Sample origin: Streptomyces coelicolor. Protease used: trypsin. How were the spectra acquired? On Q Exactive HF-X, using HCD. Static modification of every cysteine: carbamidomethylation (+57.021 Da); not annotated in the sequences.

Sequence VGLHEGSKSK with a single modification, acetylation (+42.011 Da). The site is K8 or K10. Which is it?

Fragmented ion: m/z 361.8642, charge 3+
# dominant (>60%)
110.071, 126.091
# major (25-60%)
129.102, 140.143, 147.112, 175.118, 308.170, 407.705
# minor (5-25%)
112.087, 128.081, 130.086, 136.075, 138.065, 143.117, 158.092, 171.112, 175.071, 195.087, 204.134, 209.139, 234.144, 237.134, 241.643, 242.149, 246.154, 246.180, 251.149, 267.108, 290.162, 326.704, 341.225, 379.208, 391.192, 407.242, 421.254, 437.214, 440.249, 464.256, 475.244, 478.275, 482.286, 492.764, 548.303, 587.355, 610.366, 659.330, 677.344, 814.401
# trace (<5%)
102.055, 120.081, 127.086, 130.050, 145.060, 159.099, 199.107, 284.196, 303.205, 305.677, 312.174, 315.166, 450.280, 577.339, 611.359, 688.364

y1 at 147.112 and y2 at 234.144: consistent with K8, not with K10. The modification is assigned to K8: VGLHEGSK[+42.0106]SK.

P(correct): 0.99
Peak annotations:
110.071	Imm-H
126.091	Imm-K(ac)-NH3
129.102	a2
407.705	y7++
308.170	GLH internal
147.112	y1
677.344	y6
130.086	y1-NH3
548.303	y5
143.117	Imm-K(ac)
492.764	y9++
234.144	y2
437.214	GLHE internal
659.330	y6-H2O
407.242	b4
814.401	y7
102.055	Imm-E
315.166	GSK[+42.0106] internal